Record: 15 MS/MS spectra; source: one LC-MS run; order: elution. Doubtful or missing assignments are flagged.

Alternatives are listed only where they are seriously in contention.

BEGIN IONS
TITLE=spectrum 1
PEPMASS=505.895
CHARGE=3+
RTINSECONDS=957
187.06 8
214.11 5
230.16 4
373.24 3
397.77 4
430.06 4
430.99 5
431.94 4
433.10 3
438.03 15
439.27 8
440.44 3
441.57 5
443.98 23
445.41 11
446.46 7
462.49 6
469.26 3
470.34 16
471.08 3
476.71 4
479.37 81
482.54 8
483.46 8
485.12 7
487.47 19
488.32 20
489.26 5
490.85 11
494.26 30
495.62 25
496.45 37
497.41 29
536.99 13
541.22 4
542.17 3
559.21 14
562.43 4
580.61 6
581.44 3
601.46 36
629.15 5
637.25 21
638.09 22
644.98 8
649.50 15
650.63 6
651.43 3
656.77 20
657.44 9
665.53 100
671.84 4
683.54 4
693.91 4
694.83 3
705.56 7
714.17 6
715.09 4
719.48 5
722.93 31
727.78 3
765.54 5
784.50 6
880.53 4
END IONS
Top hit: ADQEDYRQYQ(+0.98)AK
Confidence: 0.50
Other contenders: ADQEDYRQ(+0.98)YQAK [0.35]
The site of the modification is ambiguous.
Assigned peaks for the leading candidate:
187.06: b2
397.77: y6++
443.98: b4 or y10+++
479.37: y7++
536.99: y8++
559.21: b5
601.46: y9++
638.09: y5
649.50: b10++
665.53: y10++
722.93: y11++

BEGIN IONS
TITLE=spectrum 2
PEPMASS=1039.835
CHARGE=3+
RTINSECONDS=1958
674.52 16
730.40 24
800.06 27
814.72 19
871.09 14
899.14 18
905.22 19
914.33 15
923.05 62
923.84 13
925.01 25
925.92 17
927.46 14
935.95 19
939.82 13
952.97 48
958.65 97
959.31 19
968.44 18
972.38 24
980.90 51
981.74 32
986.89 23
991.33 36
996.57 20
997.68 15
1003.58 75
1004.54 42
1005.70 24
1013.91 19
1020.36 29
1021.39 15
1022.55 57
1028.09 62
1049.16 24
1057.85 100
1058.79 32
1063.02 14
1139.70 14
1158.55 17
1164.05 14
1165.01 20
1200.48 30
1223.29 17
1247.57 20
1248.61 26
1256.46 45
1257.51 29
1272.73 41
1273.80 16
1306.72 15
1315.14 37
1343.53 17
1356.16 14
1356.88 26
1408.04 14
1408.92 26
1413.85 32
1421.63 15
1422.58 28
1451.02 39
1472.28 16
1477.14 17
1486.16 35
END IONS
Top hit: EDVYVLAHDDDRTERLADNTNANTIGAK isolated at M+1
Confidence: 0.35
Other contenders: something unlisted [0.65]
Assigned peaks:
674.52: y7
923.05: y17++
927.46: b8
980.90: y18++
1003.58: y10
1004.54: y10 isotope
1057.85: b18++
1164.05: y21++
1165.01: b20++
1256.46: y23++
1272.73: b11
1273.80: b11 isotope
1421.63: b25++
1486.16: b27++

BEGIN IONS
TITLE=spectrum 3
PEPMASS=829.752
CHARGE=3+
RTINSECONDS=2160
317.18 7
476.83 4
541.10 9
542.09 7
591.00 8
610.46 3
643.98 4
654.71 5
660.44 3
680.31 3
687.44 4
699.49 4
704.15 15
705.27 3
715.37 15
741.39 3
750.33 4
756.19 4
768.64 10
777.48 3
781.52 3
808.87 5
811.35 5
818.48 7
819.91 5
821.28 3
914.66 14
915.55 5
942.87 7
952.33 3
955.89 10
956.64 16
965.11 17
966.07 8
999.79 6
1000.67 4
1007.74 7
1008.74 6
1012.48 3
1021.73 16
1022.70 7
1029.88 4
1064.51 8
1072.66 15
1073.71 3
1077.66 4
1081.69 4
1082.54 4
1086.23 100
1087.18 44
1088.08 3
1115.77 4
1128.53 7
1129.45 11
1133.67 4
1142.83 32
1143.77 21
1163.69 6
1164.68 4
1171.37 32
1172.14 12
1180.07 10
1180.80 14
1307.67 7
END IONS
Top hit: LYRSFRQ(+0.98)EVPEEEYTIELGK
Confidence: 0.65
Other contenders: LYRSFR(+0.98)QEVPEEEYTIELGK [0.20]; LYR(+0.98)SFRQEVPEEEYTIELGK [0.05]
The site of the modification is ambiguous.
Assigned peaks for the leading candidate:
317.18: y3
591.00: b9++
660.44: y6
704.15: y12++ or b11++
768.64: y13++ or b12++
914.66: b14++
955.89: b15-H2O++
965.11: b15++
1021.73: b16++
1064.51: b8-NH3 or y9-NH3
1086.23: b17++
1142.83: b18++
1171.37: b19++
1180.80: b9
1307.67: y11

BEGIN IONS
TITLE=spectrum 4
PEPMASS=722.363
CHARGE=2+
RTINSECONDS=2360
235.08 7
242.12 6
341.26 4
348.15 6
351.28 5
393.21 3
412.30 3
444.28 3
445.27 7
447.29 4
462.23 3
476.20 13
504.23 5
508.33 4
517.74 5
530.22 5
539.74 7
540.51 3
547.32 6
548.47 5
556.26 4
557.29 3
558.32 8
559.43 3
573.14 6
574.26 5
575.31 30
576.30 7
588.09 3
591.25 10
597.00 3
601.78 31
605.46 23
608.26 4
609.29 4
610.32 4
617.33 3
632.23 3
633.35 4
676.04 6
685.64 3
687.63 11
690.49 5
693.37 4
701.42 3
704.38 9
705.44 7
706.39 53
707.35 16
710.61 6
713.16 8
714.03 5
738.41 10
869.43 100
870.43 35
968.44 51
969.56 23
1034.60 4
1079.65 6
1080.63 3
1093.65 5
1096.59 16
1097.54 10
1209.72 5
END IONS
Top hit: not identified

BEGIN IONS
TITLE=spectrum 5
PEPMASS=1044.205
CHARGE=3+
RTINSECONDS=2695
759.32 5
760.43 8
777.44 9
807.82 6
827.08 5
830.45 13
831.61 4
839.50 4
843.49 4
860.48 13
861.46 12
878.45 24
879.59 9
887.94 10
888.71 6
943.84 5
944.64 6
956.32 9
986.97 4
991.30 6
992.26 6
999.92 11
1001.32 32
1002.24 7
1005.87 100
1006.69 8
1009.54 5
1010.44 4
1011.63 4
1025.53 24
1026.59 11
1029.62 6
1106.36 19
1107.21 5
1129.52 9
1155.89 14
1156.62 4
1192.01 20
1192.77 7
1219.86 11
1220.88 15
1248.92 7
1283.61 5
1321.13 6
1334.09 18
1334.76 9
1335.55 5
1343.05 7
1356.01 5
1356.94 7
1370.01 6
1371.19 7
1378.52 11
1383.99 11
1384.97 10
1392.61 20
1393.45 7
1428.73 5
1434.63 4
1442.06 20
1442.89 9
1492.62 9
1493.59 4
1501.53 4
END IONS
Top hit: N(+0.98)GGASSSADVSREGVQRDILPIVEGSTVVTK isolated at M+1
Confidence: 0.35
Other contenders: N(+0.98)GGASSSADVSREGVQ(+0.98)RDILPIVEGSTVVTK [0.30]; NGGASSSADVSREGVQ(+0.98)RDILPIVEGSTVVTK isolated at M+1 [0.10]; something unlisted [0.25]
A deamidated peptide is hard to tell from a heavier isotope of the unmodified one.
Assigned peaks for the leading candidate:
830.45: b17++ or b10-NH3
878.45: y16++
887.94: b18++
944.64: b19++
956.32: y18++
1001.32: b20++
1005.87: y30+++
1106.36: b22++
1129.52: y11
1155.89: b23++
1192.01: y22++
1356.01: y13
1392.61: b28++
1442.06: b29++ or y28-H2O++
1492.62: b30++

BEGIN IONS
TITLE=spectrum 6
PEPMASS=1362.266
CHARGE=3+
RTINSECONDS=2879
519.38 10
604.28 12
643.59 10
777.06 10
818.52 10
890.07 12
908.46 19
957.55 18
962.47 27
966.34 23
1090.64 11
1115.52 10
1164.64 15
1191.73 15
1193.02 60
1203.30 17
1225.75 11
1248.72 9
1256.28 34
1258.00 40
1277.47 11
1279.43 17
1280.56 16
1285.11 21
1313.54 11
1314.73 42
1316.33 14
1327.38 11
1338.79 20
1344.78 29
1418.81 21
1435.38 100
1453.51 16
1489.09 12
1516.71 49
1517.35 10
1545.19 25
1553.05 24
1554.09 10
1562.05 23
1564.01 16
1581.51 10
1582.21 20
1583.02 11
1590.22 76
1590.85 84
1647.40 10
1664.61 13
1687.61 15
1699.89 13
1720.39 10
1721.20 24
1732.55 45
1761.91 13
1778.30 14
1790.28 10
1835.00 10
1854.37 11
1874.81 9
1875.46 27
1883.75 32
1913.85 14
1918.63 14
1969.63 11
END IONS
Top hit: C(+57.02)ASPN(+0.98)DFIFYNQLEGGNGSVVHSGDNLTGAGEGDDENVK
Confidence: 0.25
Other contenders: C(+57.02)ASPNDFIFYNQLEGGNGSVVHSGDNLTGAGEGDDENVK isolated at M+1 [0.10]; something unlisted [0.65]
Assigned peaks for the leading candidate:
604.28: y5
777.06: y24+++
957.55: y19++ or y29+++
962.47: y9
1090.64: y11
1164.64: y24++
1191.73: y12
1193.02: y25++
1256.28: y36+++
1258.00: y26++
1313.54: b11-NH3
1418.81: y14
1435.38: y29++
1516.71: y30++
1590.22: y31++
1590.85: y16 or b31++
1720.39: y33++
1732.55: b34-H2O++
1778.30: y34++
1854.37: b36-H2O++
1883.75: y36++
1913.85: y19
1918.63: y37-H2O++

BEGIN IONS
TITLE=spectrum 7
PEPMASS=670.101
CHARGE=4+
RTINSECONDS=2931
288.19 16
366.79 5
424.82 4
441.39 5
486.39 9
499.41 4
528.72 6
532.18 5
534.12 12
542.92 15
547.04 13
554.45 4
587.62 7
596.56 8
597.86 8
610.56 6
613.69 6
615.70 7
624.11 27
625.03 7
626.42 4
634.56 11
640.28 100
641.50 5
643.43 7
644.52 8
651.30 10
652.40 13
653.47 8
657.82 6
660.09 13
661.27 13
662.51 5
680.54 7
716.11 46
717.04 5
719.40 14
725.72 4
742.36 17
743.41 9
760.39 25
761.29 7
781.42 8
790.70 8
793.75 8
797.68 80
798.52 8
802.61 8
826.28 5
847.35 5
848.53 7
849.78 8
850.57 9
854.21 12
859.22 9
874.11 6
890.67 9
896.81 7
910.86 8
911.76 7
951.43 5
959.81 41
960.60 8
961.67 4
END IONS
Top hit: Q(+0.98)C(+57.02)RTNVPNIYAIGDIIEGPPLAHK
Confidence: 0.50
Other contenders: QC(+57.02)RTN(+0.98)VPNIYAIGDIIEGPPLAHK [0.35]; QC(+57.02)R(+0.98)TNVPNIYAIGDIIEGPPLAHK [0.15]
The site of the modification is ambiguous.
Assigned peaks for the leading candidate:
486.39: b8++
542.92: b9++
547.04: b4
624.11: y12++
640.28: y18+++
660.09: b11++
661.27: b5
680.54: y13++
716.11: y14++
719.40: y7
742.36: b6-H2O
743.41: b6-H2O isotope
760.39: b6
761.29: b6 isotope
797.68: y15++
802.61: b14++
848.53: y8
854.21: y16++
859.22: b15++
910.86: y17++
959.81: y18++

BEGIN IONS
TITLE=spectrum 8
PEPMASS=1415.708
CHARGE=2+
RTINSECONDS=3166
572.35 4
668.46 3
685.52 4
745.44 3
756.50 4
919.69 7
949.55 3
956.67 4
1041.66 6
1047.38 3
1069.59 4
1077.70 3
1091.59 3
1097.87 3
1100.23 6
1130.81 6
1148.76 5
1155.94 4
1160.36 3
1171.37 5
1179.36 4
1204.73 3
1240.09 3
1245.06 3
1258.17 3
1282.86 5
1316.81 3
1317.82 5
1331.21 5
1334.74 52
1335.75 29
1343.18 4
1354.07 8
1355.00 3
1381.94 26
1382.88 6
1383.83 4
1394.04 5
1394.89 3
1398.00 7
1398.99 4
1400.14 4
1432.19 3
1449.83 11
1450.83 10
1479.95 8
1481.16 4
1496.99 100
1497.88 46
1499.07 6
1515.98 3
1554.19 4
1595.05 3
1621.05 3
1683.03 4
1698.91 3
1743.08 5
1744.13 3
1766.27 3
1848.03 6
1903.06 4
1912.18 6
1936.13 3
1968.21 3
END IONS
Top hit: LGFNAEPVRLGQVN(+0.98)GETQYALDYFK
Confidence: 0.99
Share of listed intensity explained: 70%; Residues whose order the peaks leave open: L1-E6, P7-L10, G11-Q12, G15-E16, T17-Q18, D22-K25
Assigned peaks:
572.35: y4
668.46: y5-NH3
685.52: y5
756.50: y6
919.69: y7
956.67: a9
1097.87: b10
1100.23: y19++
1130.81: y9-H2O
1148.76: y9
1282.86: b12
1316.81: y11-H2O
1317.82: y11-NH3
1334.74: y11
1335.75: y11 isotope
1381.94: b13
1382.88: b13 isotope
1449.83: y12
1450.83: y12 isotope
1479.95: b14-NH3
1496.99: b14
1497.88: b14 isotope
1683.03: b16
1912.18: b18

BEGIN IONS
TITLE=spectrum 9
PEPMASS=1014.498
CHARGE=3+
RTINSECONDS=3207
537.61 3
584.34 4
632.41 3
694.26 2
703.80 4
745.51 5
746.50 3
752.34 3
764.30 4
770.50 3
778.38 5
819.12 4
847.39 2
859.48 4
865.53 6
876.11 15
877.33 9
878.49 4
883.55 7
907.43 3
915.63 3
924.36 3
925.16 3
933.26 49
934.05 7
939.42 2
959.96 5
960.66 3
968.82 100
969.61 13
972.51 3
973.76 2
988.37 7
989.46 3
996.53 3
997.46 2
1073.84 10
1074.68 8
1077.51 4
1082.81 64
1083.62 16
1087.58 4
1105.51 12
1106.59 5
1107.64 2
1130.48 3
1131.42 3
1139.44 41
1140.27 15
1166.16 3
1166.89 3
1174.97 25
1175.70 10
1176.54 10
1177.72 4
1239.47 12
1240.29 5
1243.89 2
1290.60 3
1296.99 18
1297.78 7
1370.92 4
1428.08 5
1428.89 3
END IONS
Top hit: VSDFDEALEVANN(+0.98)TEYGLTGAVITNNRK
Confidence: 0.55
Other contenders: VSDFDEALEVAN(+0.98)NTEYGLTGAVITNNRK [0.40]
The site of the modification is ambiguous.
Assigned peaks for the leading candidate:
632.41: y5
745.51: y6
746.50: y6 isotope
764.30: b7
819.12: y15++
915.63: y8
933.26: y17++
968.82: y18++
972.51: y9
1073.84: y10 or y20-H2O++
1082.81: y20++
1087.58: b10-H2O
1105.51: b10
1106.59: b10 isotope
1139.44: y21++
1174.97: y22++
1176.54: b11
1177.72: b11 isotope
1239.47: y23++
1243.89: y12
1290.60: b12
1296.99: y24++

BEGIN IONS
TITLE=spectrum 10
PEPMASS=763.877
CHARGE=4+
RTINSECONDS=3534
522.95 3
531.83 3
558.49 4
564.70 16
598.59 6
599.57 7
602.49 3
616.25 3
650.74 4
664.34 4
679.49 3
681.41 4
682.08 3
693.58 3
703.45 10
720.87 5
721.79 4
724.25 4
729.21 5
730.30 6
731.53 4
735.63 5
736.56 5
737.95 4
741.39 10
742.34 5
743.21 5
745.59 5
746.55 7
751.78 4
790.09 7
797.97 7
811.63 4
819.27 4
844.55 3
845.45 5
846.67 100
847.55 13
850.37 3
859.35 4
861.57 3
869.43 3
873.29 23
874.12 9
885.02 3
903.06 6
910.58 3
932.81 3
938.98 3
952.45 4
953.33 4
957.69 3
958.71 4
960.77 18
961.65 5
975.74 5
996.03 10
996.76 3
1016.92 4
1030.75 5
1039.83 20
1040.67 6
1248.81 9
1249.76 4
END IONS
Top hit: LGDVNVYTISADLPFAQ(+0.98)ARWC(+57.02)GANGIDK
Confidence: 0.50
Other contenders: LGDVNVYTISADLPFAQARWC(+57.02)GAN(+0.98)GIDK [0.35]; something unlisted [0.15]
The site of the modification is ambiguous.
Assigned peaks for the leading candidate:
564.70: y15+++
846.67: y15++
960.77: y17++
996.03: y18++
1039.83: y19++
1248.81: b12
1249.76: b12 isotope

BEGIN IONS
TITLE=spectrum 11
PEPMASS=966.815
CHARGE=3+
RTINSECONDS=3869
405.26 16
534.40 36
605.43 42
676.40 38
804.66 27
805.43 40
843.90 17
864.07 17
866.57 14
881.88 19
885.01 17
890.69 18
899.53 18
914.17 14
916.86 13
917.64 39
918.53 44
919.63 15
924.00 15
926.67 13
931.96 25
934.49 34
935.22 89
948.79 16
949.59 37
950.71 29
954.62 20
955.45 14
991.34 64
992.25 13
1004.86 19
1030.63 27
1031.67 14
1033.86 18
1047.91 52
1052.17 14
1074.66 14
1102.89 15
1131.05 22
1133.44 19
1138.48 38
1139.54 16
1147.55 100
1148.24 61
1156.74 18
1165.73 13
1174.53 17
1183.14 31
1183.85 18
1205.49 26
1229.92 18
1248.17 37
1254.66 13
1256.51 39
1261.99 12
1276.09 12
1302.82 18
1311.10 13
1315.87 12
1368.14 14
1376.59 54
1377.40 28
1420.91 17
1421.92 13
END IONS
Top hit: GYAVGQFNLNN(+0.98)LEFTQAILQAAEEEK
Confidence: 0.25
Other contenders: GYAVGQFNLN(+0.98)NLEFTQAILQAAEEEK [0.20]; GYAVGQFNLNNLEFTQ(+0.98)AILQAAEEEK [0.15]; GYAVGQFNLNNLEFTQAILQ(+0.98)AAEEEK [0.10]; something unlisted [0.30]
The site of the modification is ambiguous.
Assigned peaks for the leading candidate:
405.26: y3
534.40: y4
605.43: y5
676.40: y6
804.66: y7
890.69: b16-H2O++
899.53: b16++ or y8-H2O
917.64: y8
935.22: b17++
991.34: b18++
1030.63: y9
1147.55: b21++
1183.14: b22++
1229.92: y11
1254.66: y22++
1376.59: b25++

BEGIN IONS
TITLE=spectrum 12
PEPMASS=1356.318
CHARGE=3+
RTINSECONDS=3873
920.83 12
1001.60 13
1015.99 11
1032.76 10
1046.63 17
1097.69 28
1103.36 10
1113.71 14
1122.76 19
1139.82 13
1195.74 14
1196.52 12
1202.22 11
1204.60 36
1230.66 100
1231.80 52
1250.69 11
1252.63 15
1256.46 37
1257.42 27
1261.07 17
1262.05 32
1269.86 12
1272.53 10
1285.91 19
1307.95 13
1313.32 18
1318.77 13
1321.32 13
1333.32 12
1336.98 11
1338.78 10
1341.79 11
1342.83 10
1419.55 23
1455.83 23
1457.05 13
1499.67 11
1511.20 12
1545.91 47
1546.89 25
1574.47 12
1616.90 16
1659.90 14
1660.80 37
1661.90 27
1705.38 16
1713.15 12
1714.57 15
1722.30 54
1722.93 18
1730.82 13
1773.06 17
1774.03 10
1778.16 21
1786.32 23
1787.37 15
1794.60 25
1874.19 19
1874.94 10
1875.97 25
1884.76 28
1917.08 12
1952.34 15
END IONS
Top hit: GLEPVEPREDYGIAENFLYTLN(+0.98)GEEPSPIEVEAFNK
Confidence: 0.60
Other contenders: GLEPVEPREDYGIAEN(+0.98)FLYTLNGEEPSPIEVEAFNK [0.25]; something unlisted [0.15]
The site of the modification is ambiguous.
Assigned peaks for the leading candidate:
1015.99: b18++
1046.63: y9
1122.76: b10
1230.66: y11
1231.80: y11 isotope
1262.05: b22++
1341.79: y12-H2O
1419.55: b25++
1455.83: b13
1511.20: b27++
1545.91: y14
1546.89: y14 isotope
1660.80: y15
1661.90: y15 isotope
1722.30: y30++
1730.82: b31++
1884.76: y33++
1917.08: b17

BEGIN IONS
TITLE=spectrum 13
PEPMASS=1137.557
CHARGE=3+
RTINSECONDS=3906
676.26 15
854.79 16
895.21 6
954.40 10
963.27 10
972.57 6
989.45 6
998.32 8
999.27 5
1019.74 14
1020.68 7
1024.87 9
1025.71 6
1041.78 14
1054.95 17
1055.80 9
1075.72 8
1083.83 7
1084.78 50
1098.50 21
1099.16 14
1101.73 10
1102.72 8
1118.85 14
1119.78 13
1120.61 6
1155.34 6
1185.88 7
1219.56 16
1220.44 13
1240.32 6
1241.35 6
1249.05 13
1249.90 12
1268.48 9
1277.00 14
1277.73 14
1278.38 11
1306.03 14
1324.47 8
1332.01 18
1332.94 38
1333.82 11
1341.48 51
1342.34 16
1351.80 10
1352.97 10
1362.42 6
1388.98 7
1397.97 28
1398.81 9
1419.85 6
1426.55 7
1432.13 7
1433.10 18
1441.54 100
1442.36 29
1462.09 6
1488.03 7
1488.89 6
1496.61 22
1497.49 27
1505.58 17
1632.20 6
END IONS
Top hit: ATDLQSIQDEISALTDEIDGISN(+0.98)RTEFNGKK isolated at M+1
Confidence: 0.75
Other contenders: ATDLQSIQ(+0.98)DEISALTDEIDGISNRTEFN(+0.98)GKK [0.10]; something unlisted [0.15]
Assigned peaks for the leading candidate:
854.79: y15++
963.27: y17++
1019.74: y18++
1041.78: y28+++
1054.95: y19++
1098.50: y20++
1155.34: y21++
1219.56: y22++
1277.00: y23++
1341.48: y24++
1351.80: y12
1397.97: y25++
1441.54: y26++
1505.58: y27++
1632.20: b30++

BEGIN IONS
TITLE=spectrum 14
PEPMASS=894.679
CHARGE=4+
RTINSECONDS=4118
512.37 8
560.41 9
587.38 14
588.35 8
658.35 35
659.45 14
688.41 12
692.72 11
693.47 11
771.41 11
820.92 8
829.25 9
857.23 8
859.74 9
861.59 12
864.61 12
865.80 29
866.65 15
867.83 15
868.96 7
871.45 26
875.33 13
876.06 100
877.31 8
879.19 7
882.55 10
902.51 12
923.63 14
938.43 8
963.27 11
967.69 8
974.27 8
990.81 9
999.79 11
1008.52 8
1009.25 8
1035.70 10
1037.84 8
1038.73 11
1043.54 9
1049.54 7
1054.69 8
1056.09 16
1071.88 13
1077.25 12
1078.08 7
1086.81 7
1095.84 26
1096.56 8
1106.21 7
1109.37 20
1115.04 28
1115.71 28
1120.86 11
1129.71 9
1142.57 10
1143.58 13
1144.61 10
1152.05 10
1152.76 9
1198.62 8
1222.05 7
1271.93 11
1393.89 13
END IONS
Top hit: MSDLLQDVNQQLDQTANTLESTDQDIANQIRG isolated at M+1
Confidence: 0.80
Other contenders: something unlisted [0.20]
Assigned peaks:
560.41: b5
587.38: y5
658.35: y6
659.45: y6 isotope
688.41: b6
771.41: y7
879.19: y16-H2O++
902.51: b8
923.63: y17++
974.27: y18++
1008.52: b18++
1056.09: b19-H2O++
1086.81: y20-H2O++
1095.84: y20++
1129.71: y10 or b20++
1152.05: y21++
1393.89: b25-H2O++

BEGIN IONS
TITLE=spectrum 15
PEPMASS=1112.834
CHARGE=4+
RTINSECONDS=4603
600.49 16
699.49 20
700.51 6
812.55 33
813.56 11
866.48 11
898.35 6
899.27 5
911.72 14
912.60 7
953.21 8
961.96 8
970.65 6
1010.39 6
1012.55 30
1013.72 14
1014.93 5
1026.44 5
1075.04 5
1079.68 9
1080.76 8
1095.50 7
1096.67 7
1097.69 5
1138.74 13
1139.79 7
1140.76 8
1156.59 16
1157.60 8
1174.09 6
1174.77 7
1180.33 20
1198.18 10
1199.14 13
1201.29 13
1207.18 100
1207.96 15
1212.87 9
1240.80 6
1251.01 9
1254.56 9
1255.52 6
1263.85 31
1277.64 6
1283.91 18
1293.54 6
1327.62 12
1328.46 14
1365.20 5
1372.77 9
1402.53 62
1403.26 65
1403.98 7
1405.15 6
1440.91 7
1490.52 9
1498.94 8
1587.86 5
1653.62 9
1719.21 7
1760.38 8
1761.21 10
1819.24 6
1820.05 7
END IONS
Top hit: PETIDQTNASVSQSQQDLIDQLLKPEVQESLTVLVDQLPK isolated at M+1
Confidence: 0.35
Other contenders: PETIDQTNASVSQSQQDLIDQ(+0.98)LLKPEVQESLTVLVDQLPK [0.15]; PETIDQTNASVSQ(+0.98)SQQDLIDQLLKPEVQESLTVLVDQLPK [0.15]; PETIDQTNASVSQSQ(+0.98)QDLIDQLLKPEVQESLTVLVDQLPK [0.10]; something unlisted [0.25]
Assigned peaks for the leading candidate:
600.49: y5
699.49: y6
700.51: y6 isotope
812.55: y7
813.56: y7 isotope
898.35: y16++
911.72: y8
912.60: y8 isotope
970.65: b9
1012.55: y9
1013.72: y9 isotope
1026.44: y27+++
1156.59: b11
1157.60: b11 isotope
1212.87: y11
1327.62: b24++

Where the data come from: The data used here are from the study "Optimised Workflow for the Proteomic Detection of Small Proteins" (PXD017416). Species: Bacillus subtilis subsp. subtilis str. 168. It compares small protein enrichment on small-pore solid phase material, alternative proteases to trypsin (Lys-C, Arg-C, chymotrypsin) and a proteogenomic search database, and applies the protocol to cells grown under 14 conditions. Recorded for this sample: strain: 168 trp+; material: cells (intracellular proteins); extract: Lys-C digest; method: LTQ Orbitrap Elite, CID. Peptides were generated by digestion with trypsin. Fragmentation: CID. Fragments were measured at unit resolution, so match them within 0.5 m/z.